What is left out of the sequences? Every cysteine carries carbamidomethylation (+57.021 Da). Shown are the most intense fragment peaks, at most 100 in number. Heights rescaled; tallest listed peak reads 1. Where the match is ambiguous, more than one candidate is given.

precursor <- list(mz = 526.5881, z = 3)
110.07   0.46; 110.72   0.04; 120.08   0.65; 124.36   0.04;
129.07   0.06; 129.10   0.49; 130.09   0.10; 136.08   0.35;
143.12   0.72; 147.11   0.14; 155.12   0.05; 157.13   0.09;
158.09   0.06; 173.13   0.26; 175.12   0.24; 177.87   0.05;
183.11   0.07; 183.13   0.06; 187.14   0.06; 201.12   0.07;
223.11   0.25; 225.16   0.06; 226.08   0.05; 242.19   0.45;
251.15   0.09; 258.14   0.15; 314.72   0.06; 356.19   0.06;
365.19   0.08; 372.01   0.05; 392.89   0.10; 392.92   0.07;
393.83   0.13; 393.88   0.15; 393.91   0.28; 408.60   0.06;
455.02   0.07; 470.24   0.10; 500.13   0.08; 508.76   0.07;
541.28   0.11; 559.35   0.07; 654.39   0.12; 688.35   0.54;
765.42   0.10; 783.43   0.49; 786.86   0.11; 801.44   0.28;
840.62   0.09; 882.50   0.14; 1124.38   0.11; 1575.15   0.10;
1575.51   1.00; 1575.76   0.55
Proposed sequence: LSSSSDEALFAHTGR, strong, 90%
Chemical formula: C66H104N20O25
Calculated mass: 1576.7481 Da
Matched intensity: 32%
Protein match: Ubiquitin conjugation factor E4 A (A0A3Q0KDX8)
Residues whose order the peaks leave open: L1-S2, S3-A8, H12-G14
Fragment matches:
175.12	y1
470.24	y4
541.28	y5
688.35	y6
801.44	y7
201.12	b2
158.09	y1-NH3
783.43	y7-H2O
183.11	b2-H2O
173.13	a2
110.07	imm(H)
120.08	imm(F)

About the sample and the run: Sample: Schistosoma mansoni. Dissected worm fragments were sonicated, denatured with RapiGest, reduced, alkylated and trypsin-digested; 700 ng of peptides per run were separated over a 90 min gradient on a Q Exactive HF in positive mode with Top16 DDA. Sample details: material: esophageal fragment of adult worm; time: adult, 45 days after mouse infection. Digestion of the proteins employed trypsin. Acquisition instrument: Q Exactive HF.